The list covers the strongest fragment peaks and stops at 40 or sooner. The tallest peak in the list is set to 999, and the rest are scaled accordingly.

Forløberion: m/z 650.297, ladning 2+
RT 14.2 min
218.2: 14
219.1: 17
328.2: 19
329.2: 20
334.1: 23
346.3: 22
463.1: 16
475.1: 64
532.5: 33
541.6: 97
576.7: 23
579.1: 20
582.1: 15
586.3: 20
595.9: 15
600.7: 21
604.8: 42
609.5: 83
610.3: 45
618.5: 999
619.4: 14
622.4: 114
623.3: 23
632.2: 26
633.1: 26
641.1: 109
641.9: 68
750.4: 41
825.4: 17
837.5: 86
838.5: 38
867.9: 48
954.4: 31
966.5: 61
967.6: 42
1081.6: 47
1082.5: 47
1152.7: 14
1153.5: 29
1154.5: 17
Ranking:
1) M[Oxidation]ADESKFEQAK	firm, 99%
Elemental formula: C54H86N14O21S
Theoretical neutral mass: 1298.5813 Da
Explained intensity: 33%
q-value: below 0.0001
Measured neutral mass: 1298.579 Da
Identified fragments:
218.2  y2
346.3  y3
622.4  y5
750.4  y6
837.5  y7
966.5  y8
1081.6  y9
541.6  y9 2+
219.1  b2
334.1  b3
825.4  b7
954.4  b8
1153.5  b10
641.1  prec-H2O 2+
623.3  y5 isotope
838.5  y7 isotope
967.6  y8 isotope
1154.5  b10 isotope

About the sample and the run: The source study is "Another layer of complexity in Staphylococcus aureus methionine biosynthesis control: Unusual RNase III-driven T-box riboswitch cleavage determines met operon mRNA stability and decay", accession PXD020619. The sample was prepared from Staphylococcus aureus subsp. aureus str. Newman. Recorded for this sample: strain: Newman; material: cells; medium: chemically defined medium without methionine; treatment: methionine addition after methionine deprivation; dose: 10 mM methionine; time: 240 min after methionine addition; method: Orbitrap Elite, label-free. The proteins underwent trypsin digestion. Fragmented using CID. Low-resolution MS/MS; allow 0.5 m/z on fragment masses.